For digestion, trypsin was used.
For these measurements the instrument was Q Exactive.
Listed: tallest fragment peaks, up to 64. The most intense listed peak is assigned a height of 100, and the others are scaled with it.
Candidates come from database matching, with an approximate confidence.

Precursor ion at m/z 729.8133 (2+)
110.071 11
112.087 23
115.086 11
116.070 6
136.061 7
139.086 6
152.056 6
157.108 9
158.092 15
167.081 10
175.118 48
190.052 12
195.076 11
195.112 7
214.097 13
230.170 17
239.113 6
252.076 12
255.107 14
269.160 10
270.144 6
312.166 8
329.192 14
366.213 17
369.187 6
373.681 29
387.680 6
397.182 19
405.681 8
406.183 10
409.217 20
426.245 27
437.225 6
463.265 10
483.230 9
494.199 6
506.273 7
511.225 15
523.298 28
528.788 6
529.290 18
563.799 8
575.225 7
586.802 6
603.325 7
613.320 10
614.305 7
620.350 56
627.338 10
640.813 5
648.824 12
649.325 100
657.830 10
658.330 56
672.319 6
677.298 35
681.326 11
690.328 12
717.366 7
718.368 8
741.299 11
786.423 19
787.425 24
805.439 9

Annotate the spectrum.
175.118 is y_1, 329.192 is y_3, 426.245 is y_4, 523.298 is y_5, 620.350 is y_6, 190.052 is b_1, 575.225 is b_4, 157.108 is y_1-H2O, 158.092 is y_1-NH3, 312.166 is y_3-NH3, 409.217 is y_4-NH3, 506.273 is y_5-NH3, 603.325 is y_6-NH3, 786.423 is y_8-H3PO4, 528.788 is y_10-H3PO4++, 397.182 is b_3-CH4SO, 511.225 is b_4-CH4SO, 741.299 is b_6-H3PO4, 483.230 is int(DRNP), 112.087 is R-NH3 immonium

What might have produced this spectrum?
1. (ac)-M(ox)DRNPS(ph)PPPPGR [secure]

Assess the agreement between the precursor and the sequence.
Calculated m/z 729.8134 implies an error of -0.1 ppm.

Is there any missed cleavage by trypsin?
1 skipped, after R3.

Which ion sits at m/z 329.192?
Peak m/z 329.192 -> y_3: the last 3 residues (PGR), charge 1+.

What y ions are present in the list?
y1, y3, y4, y5 and y6.